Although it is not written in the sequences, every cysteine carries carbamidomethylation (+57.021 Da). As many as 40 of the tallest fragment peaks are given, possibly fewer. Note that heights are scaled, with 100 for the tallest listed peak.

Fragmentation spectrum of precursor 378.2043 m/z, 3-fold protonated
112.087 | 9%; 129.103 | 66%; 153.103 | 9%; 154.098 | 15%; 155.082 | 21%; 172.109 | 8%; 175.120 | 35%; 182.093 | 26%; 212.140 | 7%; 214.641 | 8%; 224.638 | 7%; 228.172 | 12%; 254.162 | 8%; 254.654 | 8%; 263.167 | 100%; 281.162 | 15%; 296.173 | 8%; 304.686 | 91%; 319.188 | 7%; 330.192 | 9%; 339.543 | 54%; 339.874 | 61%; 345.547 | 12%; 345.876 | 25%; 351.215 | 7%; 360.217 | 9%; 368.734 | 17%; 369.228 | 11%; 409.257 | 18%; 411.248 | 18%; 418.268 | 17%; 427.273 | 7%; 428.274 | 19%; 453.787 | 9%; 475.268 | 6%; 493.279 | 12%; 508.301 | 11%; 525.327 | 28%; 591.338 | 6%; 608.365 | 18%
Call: QAVKT(ph)PPRR
Probability correct: 99%
Could also be: none close
Modified residues: phosphorylation on T5 | Formula: C45H82N17O15P | Calculated monoisotopic mass: 1131.5914 Da | Precursor mass error: -0.3 ppm | Matched intensity: 59% | Precursor neutral mass: 1131.591 Da
Fragment assignments:
175.120  y1
428.274  y3
214.641  y3^2
525.327  y4
263.167  y4^2
411.248  y3-NH3
508.301  y4-NH3
254.654  y4-NH3^2
608.365  y5-H3PO4
304.686  y5-H3PO4^2
368.734  y6-H3PO4^2
418.268  y7-H3PO4^2
453.787  y8-H3PO4^2
182.093  b2-H2O
281.162  b3-H2O
409.257  b4-H2O
172.109  a2
345.547  precursor-H3PO4^3
228.172  VK internal
254.162  PR internal
351.215  PPR internal
112.087  Imm-R-NH3

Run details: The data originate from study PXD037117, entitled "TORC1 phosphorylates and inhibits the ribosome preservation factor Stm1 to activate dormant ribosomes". The study's record names Saccharomyces cerevisiae and Homo sapiens. Conditions of this sample: extract: phosphopeptides (Fe(III)-IMAC enrichment). The mass spectrometer used for acquisition was Orbitrap Fusion Lumos.